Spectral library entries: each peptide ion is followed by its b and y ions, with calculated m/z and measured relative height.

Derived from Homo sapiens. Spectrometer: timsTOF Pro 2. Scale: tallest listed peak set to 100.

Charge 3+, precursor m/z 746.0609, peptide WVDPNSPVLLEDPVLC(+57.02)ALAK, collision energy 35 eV
• 401.182 → 60.69 [b(3)]
• 498.235 → 28.10 [b(4)]
• 562.302 → 100.00 [y(5)]
• 675.386 → 32.59 [y(6)]
• 699.310 → 58.45 [b(6)]
• 796.362 → 15.73 [b(7)]
• 871.507 → 73.05 [y(8)]
• 1008.515 → 78.66 [b(9)]
• 1121.599 → 12.36 [b(10)]

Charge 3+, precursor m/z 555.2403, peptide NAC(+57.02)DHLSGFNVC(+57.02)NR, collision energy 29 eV
• 289.162 → 100.00 [y(2)]
• 449.193 → 96.00 [y(3)]
• 501.709 → 22.00 [b(9) 2+]
• 533.759 → 49.00 [y(9) 2+]
• 548.261 → 38.99 [y(4)]
• 598.204 → 68.99 [b(5)]
• 602.288 → 29.00 [y(10) 2+]
• 662.304 → 58.01 [y(5)]
• 711.288 → 10.00 [b(6)]
• 739.817 → 54.98 [y(12) 2+]
• 775.335 → 32.01 [y(13) 2+]
• 798.320 → 33.01 [b(7)]
• 855.341 → 64.01 [b(8)]
• 866.394 → 24.00 [y(7)]
• 953.426 → 45.00 [y(8)]
• 1066.510 → 10.00 [y(9)]
• 1116.453 → 41.99 [b(10)]

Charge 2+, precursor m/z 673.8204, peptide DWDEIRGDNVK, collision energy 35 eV
• 302.114 → 40.45 [b(2)]
• 360.224 → 29.22 [y(3)]
• 417.140 → 13.49 [b(3)]
• 532.273 → 100.00 [y(5)]
• 546.183 → 60.69 [b(4)]
• 688.374 → 58.45 [y(6)]
• 801.458 → 23.60 [y(7)]
• 815.368 → 53.96 [b(6)]
• 872.390 → 12.36 [b(7)]
• 930.500 → 53.96 [y(8)]
• 987.417 → 28.10 [b(8)]
• 1045.527 → 64.06 [y(9)]
• 1101.460 → 62.94 [b(9)]
• 1200.528 → 53.96 [b(10)]

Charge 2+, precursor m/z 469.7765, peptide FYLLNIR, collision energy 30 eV
• 288.203 → 4.05 [y(2)]
• 311.139 → 12.95 [b(2)]
• 402.246 → 29.96 [y(3)]
• 515.330 → 27.54 [y(4)]
• 628.414 → 100.00 [y(5)]
• 791.477 → 13.77 [y(6)]

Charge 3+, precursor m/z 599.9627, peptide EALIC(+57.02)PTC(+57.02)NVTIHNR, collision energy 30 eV
• 289.162 → 55.22 [y(2)]
• 314.171 → 24.76 [b(3)]
• 426.221 → 12.38 [y(3)]
• 427.236 → 9.52 [y(7) 2+]
• 539.305 → 54.30 [y(4)]
• 557.775 → 10.47 [y(9) 2+]
• 606.301 → 100.00 [y(10) 2+]
• 640.353 → 50.49 [y(5)]
• 686.316 → 94.29 [y(11) 2+]
• 739.421 → 11.43 [y(6)]
• 799.401 → 73.34 [y(13) 2+]
• 853.464 → 39.04 [y(7)]
• 1013.495 → 26.66 [y(8)]
• 1114.542 → 52.39 [y(9)]
• 1211.595 → 32.37 [y(10)]